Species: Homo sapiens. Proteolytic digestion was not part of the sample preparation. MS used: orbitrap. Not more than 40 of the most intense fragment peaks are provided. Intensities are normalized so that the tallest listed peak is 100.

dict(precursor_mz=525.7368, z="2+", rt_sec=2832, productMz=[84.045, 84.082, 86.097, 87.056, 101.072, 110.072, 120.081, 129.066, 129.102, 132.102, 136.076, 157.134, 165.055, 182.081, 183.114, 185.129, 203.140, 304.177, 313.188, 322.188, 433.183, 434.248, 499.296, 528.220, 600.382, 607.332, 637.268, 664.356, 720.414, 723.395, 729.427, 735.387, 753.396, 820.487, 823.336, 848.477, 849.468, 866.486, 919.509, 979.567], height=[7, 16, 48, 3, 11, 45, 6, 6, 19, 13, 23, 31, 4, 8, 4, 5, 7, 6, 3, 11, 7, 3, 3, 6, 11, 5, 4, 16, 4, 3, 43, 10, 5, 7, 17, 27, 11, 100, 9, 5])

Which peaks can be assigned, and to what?
ion	m/z
imm. H	110.072
imm. Y	136.076
y(7)	823.336
a(2)	101.072
y(1)	182.081
y(3)	433.183
imm. E-18	84.045
b(2)	129.066
imm. F	120.081
y(5)	637.268
imm. N	87.056

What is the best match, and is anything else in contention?
GAVGEGFHNY (confidence 0.99)
Likely interfering peptide: ALHERIQAL [z=2] - y(1) 132.102, b(2) 185.129, y(2) 203.140, b(3) 322.188, y(5) 600.382, b(5) 607.332, b(6) 720.414, y(6) 729.427, b(7) 848.477, y(7) 866.486, b(8) 919.509, y(8) 979.567